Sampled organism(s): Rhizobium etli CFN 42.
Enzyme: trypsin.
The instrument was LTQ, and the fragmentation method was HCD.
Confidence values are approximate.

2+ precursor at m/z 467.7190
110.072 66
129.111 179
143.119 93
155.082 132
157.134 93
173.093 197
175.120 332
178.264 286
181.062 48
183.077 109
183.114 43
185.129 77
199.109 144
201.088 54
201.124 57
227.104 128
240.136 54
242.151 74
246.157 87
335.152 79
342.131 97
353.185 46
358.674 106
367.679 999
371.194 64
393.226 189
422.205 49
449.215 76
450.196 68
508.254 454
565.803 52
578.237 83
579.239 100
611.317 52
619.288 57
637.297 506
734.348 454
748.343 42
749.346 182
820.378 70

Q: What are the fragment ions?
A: 175.120 (y1 +R) | 246.157 (y2 +A) | 393.226 (y3 +F) | 508.254 (y4 +D) | 637.297 (y5 +E) | 734.348 (y6 +P) | 367.679 (y6++) | 201.088 (b2 +EA) | 619.288 (y5-H2O) | 358.674 (y6-H2O++) | 183.077 (b2-H2O) | 173.093 (a2) | 199.109 (internal-PE-CO) | 227.104 (internal-PE) | 342.131 (internal-PED)

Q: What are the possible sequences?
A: EAPEDFAR (99%)

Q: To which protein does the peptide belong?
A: Hypothetical conserved protein (RHE_CH03510, Q2K4H0), residues 9 to 16.